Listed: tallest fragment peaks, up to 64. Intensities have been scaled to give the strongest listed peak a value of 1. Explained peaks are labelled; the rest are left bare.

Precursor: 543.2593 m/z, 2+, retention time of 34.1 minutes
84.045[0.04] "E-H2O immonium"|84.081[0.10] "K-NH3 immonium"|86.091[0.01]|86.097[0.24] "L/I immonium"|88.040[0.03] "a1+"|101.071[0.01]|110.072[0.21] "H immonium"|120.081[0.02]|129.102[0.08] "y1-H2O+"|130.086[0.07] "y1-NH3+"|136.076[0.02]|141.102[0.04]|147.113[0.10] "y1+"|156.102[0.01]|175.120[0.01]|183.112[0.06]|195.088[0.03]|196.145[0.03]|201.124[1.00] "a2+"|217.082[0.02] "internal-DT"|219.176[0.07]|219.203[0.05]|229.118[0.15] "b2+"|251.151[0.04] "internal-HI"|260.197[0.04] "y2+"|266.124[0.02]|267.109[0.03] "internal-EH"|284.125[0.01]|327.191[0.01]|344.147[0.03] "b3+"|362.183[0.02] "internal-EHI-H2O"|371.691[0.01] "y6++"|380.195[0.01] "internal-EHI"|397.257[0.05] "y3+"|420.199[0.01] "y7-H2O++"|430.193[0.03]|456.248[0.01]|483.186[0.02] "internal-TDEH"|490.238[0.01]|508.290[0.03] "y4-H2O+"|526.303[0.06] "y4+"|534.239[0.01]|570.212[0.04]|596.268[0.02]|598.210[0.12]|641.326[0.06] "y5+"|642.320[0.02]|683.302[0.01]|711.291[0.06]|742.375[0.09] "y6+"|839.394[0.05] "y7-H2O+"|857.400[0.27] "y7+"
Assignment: DLDTDEHIK
Reliability: almost certain
Elemental formula: C45H72N12O19 | Monoisotopic mass: 1084.5037 Da | Error: +0.3 ppm | Matched intensity: 80% | Observed mass: 1084.504 Da

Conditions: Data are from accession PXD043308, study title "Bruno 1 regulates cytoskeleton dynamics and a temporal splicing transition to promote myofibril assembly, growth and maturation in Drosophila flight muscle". Species sampled: Drosophila melanogaster. Recorded for this sample: material: flight muscle. Digestion: trypsin. Instrument: Q Exactive HF (fragmentation by HCD).